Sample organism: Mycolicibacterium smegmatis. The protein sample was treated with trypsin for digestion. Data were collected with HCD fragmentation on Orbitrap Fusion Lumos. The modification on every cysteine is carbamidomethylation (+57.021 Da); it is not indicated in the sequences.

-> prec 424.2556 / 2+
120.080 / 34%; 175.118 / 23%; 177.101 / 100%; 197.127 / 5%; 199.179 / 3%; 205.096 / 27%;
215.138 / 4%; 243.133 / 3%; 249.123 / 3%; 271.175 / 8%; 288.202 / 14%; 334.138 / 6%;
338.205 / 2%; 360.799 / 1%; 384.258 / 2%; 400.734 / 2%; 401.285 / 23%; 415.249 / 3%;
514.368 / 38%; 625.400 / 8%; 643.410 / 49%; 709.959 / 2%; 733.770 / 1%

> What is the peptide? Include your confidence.
GFEIILR
Match confidence: confident, 99%

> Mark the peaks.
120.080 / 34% [F immonium]; 175.118 / 23% [y1]; 177.101 / 100% [a2]; 197.127 / 5% [?]; 199.179 / 3% [?]; 205.096 / 27% [b2];
215.138 / 4% [internal EI-CO]; 243.133 / 3% [internal EI]; 249.123 / 3% [?]; 271.175 / 8% [y2-NH3]; 288.202 / 14% [y2]; 334.138 / 6% [b3];
338.205 / 2% [?]; 360.799 / 1% [?]; 384.258 / 2% [y3-NH3]; 400.734 / 2% [?]; 401.285 / 23% [y3]; 415.249 / 3% [precursor-H2O²⁺];
514.368 / 38% [y4]; 625.400 / 8% [y5-H2O]; 643.410 / 49% [y5]; 709.959 / 2% [?]; 733.770 / 1% [?]

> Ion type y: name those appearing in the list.
y1, y2, y3, y4 and y5.

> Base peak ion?
m/z 177.101 is identified as a2, representing the first 2 residues (GF), charge 1+, minus CO.